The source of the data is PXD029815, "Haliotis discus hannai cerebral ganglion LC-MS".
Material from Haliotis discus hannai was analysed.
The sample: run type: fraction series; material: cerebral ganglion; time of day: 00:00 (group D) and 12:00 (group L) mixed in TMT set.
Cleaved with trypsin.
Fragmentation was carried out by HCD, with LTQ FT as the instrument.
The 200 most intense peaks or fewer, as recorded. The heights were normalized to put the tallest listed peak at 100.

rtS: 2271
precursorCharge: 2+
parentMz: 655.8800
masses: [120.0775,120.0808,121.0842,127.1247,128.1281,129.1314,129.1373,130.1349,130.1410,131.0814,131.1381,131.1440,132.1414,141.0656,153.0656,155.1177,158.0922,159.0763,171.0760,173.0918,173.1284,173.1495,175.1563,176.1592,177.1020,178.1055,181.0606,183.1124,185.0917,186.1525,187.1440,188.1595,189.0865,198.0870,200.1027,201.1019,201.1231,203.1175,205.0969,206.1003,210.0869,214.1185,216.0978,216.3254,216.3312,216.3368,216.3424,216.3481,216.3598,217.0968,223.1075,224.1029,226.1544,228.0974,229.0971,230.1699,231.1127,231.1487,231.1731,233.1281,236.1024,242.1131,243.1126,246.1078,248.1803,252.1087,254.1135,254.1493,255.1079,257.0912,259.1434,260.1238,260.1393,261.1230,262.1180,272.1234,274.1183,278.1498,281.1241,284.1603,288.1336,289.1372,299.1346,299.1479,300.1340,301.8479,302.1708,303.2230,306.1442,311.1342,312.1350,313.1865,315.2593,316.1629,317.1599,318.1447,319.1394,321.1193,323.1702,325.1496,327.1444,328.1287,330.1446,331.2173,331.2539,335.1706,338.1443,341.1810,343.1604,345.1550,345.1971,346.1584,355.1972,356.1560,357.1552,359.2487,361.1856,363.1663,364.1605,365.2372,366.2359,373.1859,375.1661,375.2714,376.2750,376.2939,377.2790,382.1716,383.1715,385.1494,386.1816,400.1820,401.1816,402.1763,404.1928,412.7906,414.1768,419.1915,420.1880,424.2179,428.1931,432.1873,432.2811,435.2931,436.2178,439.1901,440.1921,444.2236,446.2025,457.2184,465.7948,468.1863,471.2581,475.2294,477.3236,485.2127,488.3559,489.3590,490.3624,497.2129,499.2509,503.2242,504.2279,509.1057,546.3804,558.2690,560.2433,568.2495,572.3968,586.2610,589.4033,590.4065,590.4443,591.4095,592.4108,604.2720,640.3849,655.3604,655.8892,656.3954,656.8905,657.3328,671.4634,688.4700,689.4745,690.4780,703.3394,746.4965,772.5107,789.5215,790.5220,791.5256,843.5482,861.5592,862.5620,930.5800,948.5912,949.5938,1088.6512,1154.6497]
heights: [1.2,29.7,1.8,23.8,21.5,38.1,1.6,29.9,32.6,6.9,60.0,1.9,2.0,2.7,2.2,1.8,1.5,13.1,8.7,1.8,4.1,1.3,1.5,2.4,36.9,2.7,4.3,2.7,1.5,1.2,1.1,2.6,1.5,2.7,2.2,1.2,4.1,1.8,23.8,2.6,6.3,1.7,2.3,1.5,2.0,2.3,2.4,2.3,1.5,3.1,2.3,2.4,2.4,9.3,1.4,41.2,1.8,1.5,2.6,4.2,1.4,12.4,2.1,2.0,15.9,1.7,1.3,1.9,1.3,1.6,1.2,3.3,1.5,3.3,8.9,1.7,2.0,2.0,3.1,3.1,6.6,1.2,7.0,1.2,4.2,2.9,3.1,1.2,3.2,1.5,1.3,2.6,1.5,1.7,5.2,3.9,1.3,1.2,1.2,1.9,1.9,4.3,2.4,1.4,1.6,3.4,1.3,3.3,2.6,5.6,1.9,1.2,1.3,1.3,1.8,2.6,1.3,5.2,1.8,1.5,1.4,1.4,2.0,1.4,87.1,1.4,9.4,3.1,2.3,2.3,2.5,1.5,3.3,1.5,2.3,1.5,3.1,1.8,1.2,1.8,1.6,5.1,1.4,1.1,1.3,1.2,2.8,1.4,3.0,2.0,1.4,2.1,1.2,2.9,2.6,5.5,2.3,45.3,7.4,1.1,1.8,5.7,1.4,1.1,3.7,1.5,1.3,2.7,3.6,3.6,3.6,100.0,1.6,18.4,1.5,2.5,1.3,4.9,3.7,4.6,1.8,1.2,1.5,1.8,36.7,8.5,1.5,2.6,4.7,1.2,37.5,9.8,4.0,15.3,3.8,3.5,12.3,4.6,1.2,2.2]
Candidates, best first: {"GFGTSATVTLK(+229.16)": "99%"}
PTMs: a TMT 6/10/11-plex tag on K11; Elemental formula: C56[13C]4H100N13[15N]O18; Calculated monoisotopic mass: 1309.7445 Da; Mass error: +0.8 ppm; Bond coverage: 9 of 10; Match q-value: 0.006; Neutral mass: 1309.745 Da; Residues whose order the peaks leave open: G1-F2
Explained peaks:
- Imm-F, 120.0808
- Imm-F isotope, 121.0842
- tag reporter, 127.1247
- tag reporter, 128.1281
- tag reporter, 129.1314
- tag reporter, 129.1373
- tag reporter, 130.1349
- tag reporter, 130.1410
- int. GT-CO, 131.0814
- tag reporter, 131.1381
- tag reporter, 131.1440
- tag reporter isotope, 132.1414
- int. GT-H2O, 141.0656
- int. GT, 159.0763
- int. TS-H2O, 171.0760
- int. AT, 173.0918
- int. TV-CO, 173.1284
- a2, 177.1020
- a2 isotope, 178.1055
- int. TV-H2O, 183.1124
- int. TS, 189.0865
- int. TV, 201.1231
- b2, 205.0969
- b2 isotope, 206.1003
- int. GTS-H2O, 228.0974
- tag ion, 230.1699
- tag ion isotope, 231.1731
- int. TSA-H2O, 242.1131
- int. GTS, 246.1078
- int. TSA, 260.1238
- b3, 262.1180
- int. TVT-H2O, 284.1603
- int. FGT-H2O, 288.1336
- int. FGT-H2O isotope, 289.1372
- int. TVT, 302.1708
- int. FGT, 306.1442
- a4, 335.1706
- b4-H2O, 345.1550
- b4-H2O isotope, 346.1584
- y1-NH3, 359.2487
- b4, 363.1663
- y1, 376.2750
- y1 isotope, 377.2790
- b5-H2O, 432.1873
- y7-H2O²⁺, 465.7948
- y2, 489.3590
- y2 isotope, 490.3624
- b6-H2O, 503.2242
- b6-H2O isotope, 504.2279
- y3-H2O, 572.3968
- y3, 590.4065
- y3 isotope, 591.4095
- y3 2nd isotope, 592.4108
- b7-H2O, 604.2720
- y4-H2O, 671.4634
- y4, 689.4745
- y4 isotope, 690.4780
- b8-H2O, 703.3394
- y5-H2O, 772.5107
- y5, 790.5220
- y5 isotope, 791.5256
- y6-H2O, 843.5482
- y6, 861.5592
- y6 isotope, 862.5620
- y7-H2O, 930.5800
- y7, 948.5912
- y7 isotope, 949.5938
- y9-H2O, 1088.6512